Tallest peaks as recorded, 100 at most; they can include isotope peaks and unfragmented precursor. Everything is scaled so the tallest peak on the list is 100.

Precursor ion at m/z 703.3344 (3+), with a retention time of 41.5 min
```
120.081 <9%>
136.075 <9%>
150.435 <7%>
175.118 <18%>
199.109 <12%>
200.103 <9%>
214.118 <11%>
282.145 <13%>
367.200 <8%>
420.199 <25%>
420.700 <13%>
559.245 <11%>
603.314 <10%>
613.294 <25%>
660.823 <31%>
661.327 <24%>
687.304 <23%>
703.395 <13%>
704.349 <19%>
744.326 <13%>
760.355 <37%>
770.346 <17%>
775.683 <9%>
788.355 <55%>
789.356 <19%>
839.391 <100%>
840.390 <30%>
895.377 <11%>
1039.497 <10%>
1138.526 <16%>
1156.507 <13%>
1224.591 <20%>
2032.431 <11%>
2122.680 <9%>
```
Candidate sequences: {"SRDEAQTPPSSLPESYSTR": 0.90}
Formula: C87H138N26O35
Monoisotopic mass: 2106.9818 Da
Precursor error: -0.2 ppm
Matched intensity: 77%
Bond coverage: 8 of 18
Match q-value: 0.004
Organism: Salpingoeca rosetta
Neutral mass: 2106.981 Da
Order not fixed by the main ion series: S1-A5, P8-S10, P13-E14, S15-T18
Fragment matches: 175.118 [y1 +R], 613.294 [y5], 839.391 [y7 +PE], 420.199 [y7^2+], 1039.497 [y9 +SL], 660.823 [y12^2+ +PPS], 559.245 [b5], 687.304 [b6 +Q], 788.355 [b7 +T], 1156.507 [b11], 770.346 [b7-H2O], 1138.526 [b11-H2O], 760.355 [a7], 199.109 [int(TP)], 200.103 [int(AQ)], 282.145 [int(PPS)], 136.075 [imm(Y)], 420.700 [y7^2+ isotope], 661.327 [y12^2+ isotope], 789.356 [b7 isotope], 840.390 [y7 isotope]

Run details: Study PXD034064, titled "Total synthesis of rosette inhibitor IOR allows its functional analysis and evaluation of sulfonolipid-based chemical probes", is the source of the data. The sample was digested using trypsin.